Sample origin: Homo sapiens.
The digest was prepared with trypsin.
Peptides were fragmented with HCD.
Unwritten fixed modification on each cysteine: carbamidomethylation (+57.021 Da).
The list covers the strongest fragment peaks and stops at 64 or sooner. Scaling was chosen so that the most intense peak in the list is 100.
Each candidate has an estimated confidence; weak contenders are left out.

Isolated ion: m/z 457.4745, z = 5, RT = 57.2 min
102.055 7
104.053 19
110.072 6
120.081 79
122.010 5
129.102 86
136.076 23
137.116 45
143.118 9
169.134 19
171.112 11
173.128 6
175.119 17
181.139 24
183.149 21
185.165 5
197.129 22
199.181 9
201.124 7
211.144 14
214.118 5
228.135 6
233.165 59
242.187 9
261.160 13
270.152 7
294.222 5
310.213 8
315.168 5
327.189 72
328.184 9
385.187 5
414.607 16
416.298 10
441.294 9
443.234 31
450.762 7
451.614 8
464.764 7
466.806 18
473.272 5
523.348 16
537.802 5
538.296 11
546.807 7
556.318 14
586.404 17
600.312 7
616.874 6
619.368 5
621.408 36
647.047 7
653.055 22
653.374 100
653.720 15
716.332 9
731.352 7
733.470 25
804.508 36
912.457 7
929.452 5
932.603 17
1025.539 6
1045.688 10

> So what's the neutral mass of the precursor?
M = (m/z − 1.00728) × 5 = 2282.336 Da.

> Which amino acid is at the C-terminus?
It is arginine (R).

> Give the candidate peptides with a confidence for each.
IGGVTERMPTPVIKAFGILKR
Confidence in the match: 0.99

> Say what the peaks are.
175.119: y1
416.298: y3
586.404: y5
733.470: y6
804.508: y7
932.603: y8
466.806: y8 2+
1045.688: y9
523.348: y9 2+
621.408: y11 2+
414.607: y11 3+
619.368: y16 3+
653.055: y17 3+
171.112: b2
228.135: b3
143.118: a2
214.118: int(GGV)
310.213: int(PVI)
315.168: int(GGVT)
102.055: immonium E
104.053: immonium M
120.081: immonium F

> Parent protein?
Fumarate hydratase, mitochondrial (FH, P07954), residues 81 to 101.

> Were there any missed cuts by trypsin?
Missed sites: 3, after R7, K14 and K20.

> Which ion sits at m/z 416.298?
The m/z 416.298 peak is y3, meaning the last 3 residues (LKR), charge 1+.